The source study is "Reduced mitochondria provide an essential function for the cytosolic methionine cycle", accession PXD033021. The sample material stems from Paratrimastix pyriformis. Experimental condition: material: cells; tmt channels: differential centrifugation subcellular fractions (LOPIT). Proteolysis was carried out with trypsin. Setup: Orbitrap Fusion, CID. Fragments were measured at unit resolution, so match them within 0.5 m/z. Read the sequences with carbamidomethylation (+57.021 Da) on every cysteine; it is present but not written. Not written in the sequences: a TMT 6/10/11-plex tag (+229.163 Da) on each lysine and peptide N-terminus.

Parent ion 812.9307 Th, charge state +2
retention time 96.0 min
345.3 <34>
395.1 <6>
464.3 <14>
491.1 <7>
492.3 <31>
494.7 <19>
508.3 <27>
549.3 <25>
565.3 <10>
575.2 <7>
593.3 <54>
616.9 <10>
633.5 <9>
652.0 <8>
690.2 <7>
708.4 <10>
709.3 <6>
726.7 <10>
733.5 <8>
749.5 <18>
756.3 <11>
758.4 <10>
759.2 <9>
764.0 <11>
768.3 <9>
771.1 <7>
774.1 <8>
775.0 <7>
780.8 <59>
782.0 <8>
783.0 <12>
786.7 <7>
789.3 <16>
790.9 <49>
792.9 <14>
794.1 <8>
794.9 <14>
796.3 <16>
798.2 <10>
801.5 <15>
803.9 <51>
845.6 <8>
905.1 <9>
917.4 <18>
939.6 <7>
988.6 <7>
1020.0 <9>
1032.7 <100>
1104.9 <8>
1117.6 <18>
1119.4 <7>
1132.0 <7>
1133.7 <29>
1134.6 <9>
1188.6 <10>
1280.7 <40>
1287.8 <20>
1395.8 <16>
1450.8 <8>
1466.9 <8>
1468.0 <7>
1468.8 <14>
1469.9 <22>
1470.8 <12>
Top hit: DFTPVQAEAVYR (prob. 99%)
PTMs: only the fixed ones | Matched intensity: 48% | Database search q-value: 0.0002 | Source protein: Pyruvate:ferredoxin oxidoreductase (PAPYR_12211, A0ABQ8U3W5) | Species: Paratrimastix pyriformis | Neutral mass: 1623.847 Da | Stretches of unproven order: P4-V5
Ion assignments:
y4	508.3
y6	708.4
y9	1032.7
y10	1133.7
y11	1280.7
b1	345.3
b2	492.3
b3	593.3
b5	789.3
b6	917.4
b7	988.6
b8	1117.6
b9	1188.6
b10	1287.8
b11	1450.8
b3-H2O	575.2
a2	464.3
a3	565.3
prec-H2O++	803.9
y10 iso1	1134.6